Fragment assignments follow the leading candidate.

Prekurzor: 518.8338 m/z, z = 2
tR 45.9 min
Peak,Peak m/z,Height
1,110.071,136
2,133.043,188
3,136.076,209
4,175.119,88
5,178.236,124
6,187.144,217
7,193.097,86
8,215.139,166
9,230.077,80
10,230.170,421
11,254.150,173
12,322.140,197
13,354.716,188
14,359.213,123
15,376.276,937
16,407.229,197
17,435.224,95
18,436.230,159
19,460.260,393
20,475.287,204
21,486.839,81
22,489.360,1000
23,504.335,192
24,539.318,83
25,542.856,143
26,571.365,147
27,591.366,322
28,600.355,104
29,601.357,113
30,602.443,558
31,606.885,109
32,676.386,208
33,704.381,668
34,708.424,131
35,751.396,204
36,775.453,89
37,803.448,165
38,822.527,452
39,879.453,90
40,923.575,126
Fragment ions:
376.28: y1+
489.36: y2+
602.44: y3+
822.53: y5+
923.58: y6+
215.14: b2+
435.22: b4+
254.15: b3-H2O+
187.14: a2+
407.23: a4+
322.14: TGY internal
136.08: Imm-Y
230.17: cleaved tag
Best match: ITGYIIK[TMT6plex], very strong
Molecular formula: C47[13C]4H86N9[15N]O12
Calculated monoisotopic mass: 1035.6531 Da
Mass error: -0.1 ppm
Intensity explained: 51%
Cleavages seen: 5 of 6
Species: Felis catus
Residues the ladder does not order: G3-Y4

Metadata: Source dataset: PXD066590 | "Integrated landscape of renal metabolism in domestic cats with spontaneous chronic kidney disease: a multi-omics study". The material is from Felis catus. Experimental condition: material: kidney medulla. The digesting enzyme was trypsin. Instrument = Orbitrap Fusion Lumos.